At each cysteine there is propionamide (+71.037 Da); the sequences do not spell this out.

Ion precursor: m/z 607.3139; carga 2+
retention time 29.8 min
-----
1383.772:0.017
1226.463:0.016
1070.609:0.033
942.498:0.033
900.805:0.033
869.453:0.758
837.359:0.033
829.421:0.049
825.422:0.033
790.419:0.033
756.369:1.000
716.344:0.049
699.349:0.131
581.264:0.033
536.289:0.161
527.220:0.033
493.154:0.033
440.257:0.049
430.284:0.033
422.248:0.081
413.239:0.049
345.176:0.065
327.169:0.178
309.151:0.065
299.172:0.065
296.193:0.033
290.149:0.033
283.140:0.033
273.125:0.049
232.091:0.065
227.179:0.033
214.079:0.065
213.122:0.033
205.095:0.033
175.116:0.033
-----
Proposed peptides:
* GSSILGYFVDR (confidence 0.99)
Molecular formula: C55H84N14O17
Theoretical neutral mass: 1212.6139 Da
Mass error: -0.5 ppm
Residues the ladder does not order: G1-S3
Assigned peaks:
y6: 756.369
y7: 869.453
b4-H2O: 327.169
y4: 536.289
y5: 699.349
b3-H2O: 214.079
b3: 232.091
b4: 345.176
b5-H2O: 440.257
y1: 175.116
y2: 290.149
b8: 825.422

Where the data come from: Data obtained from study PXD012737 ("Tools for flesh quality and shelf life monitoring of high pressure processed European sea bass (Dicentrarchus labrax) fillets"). Sample from Dicentrarchus labrax. The sample: run type: pooled QC. Proteolysis: trypsin. Data were collected on TripleTOF 5600.